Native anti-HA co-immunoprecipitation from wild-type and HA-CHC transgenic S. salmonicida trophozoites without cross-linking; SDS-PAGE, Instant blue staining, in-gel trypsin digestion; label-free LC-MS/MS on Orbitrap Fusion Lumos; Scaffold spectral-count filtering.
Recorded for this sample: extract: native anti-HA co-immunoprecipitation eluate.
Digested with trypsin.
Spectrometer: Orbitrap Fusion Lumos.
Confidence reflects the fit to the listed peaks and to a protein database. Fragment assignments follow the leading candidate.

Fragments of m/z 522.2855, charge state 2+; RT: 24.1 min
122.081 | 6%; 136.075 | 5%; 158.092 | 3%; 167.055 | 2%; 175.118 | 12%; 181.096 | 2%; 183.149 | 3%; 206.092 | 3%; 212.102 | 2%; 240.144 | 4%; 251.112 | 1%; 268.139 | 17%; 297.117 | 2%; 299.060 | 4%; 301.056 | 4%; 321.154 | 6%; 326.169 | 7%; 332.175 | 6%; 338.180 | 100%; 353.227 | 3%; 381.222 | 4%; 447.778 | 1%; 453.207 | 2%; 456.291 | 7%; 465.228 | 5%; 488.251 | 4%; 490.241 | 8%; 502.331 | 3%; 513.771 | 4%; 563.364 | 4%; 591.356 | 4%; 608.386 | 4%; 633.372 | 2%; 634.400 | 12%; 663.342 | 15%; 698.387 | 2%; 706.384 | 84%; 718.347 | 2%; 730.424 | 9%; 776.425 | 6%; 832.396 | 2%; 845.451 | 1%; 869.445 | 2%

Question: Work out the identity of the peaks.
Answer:
mz,ion
175.118,y(1)
338.180,y(2)
453.207,y(3)
663.342,y(5)
332.175,y(5)++
776.425,y(6)
268.139,b(2)
381.222,b(3)
591.356,b(5)
706.384,b(6)
869.445,b(7)
158.092,y(1)-NH3
321.154,y(2)-NH3
251.112,b(2)-NH3
240.144,a(2)
353.227,a(3)
563.364,a(5)
513.771,precursor-NH3++
326.169,int(PID)
136.075,immonium Y

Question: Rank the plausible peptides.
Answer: [-17.0265]-QRIPIDYR
Match confidence: secure

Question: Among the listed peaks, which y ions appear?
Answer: y1, y2, y3, y5 and y6.

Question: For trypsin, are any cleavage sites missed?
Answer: Yes, 1; the enzyme did not cut after R2.

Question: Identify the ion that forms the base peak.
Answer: At m/z 338.180 the ion is y(2), which denotes the last 2 residues (YR), charge 1+.

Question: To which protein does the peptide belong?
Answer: Flagella associated protein (SS50377_18902, V6LAX1), residues 204 to 211.